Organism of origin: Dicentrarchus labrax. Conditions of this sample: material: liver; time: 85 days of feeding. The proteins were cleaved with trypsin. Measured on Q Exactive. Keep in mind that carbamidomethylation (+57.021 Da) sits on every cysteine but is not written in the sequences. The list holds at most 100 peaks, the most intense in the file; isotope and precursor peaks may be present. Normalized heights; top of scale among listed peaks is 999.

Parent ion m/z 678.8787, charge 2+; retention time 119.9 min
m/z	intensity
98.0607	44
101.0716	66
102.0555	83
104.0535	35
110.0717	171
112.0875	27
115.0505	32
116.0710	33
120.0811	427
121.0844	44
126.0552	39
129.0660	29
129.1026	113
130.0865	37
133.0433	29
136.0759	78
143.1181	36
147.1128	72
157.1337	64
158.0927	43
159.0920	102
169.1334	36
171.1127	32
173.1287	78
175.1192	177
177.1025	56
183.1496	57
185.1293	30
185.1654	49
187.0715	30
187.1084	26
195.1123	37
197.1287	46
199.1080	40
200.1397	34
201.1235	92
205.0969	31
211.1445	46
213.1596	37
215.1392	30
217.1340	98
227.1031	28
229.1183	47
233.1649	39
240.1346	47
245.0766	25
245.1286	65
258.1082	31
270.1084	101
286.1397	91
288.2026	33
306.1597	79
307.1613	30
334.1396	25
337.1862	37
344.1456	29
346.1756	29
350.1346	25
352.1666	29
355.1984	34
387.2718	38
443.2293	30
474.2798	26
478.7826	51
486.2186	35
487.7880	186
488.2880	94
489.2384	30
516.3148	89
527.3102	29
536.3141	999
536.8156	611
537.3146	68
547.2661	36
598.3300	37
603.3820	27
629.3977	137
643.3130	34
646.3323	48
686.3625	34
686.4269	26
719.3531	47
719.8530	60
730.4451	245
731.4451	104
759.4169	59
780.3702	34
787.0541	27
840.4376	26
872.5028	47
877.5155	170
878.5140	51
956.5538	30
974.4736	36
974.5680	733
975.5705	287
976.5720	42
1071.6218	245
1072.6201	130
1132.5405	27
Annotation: y1 +R at 175.1192 | y2 +I at 288.2026 | y3 +V at 387.2718 | y4 +E at 516.3148 | y5 +I at 629.3977 | y6 +T at 730.4451 | y7 +F at 877.5155 | y8 +P at 974.5680 | y8 2+ at 487.7880 | y9 +P at 1071.6218 | y9 2+ at 536.3141 | b3 +GDL at 286.1397 | y1-NH3 at 158.0927 | y8-H2O at 956.5538 | y8-H2O 2+ at 478.7826 | y9-H2O 2+ at 527.3102 | internal LP-CO at 183.1496 | internal VI-CO at 185.1654 | internal PP at 195.1123 | internal TI-H2O at 197.1287 | internal DL-CO at 201.1235 | internal LP at 211.1445 | internal VI at 213.1596 | internal TI at 215.1392 | internal PF-CO at 217.1340 | internal DL at 229.1183 | internal PF at 245.1286 | internal PFT at 346.1756 | internal PPFT at 443.2293 | Imm-E at 102.0555 | Imm-R-NH3 at 112.0875 | Imm-F at 120.0811 | Imm-F 13C at 121.0844 | y8 2+ 13C at 488.2880 | y9 2+ 13C at 536.8156 | y9 2+ 13C2 at 537.3146 | y6 13C at 731.4451 | y7 13C at 878.5140 | y8 13C at 975.5705 | y8 13C2 at 976.5720 | y9 13C at 1072.6201
ID: GDLPPFTIEVIR
Confidence: confident
Elemental formula: C63H101N15O18
Calculated monoisotopic mass: 1355.7449 Da
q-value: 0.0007
Observed mass: 1355.743 Da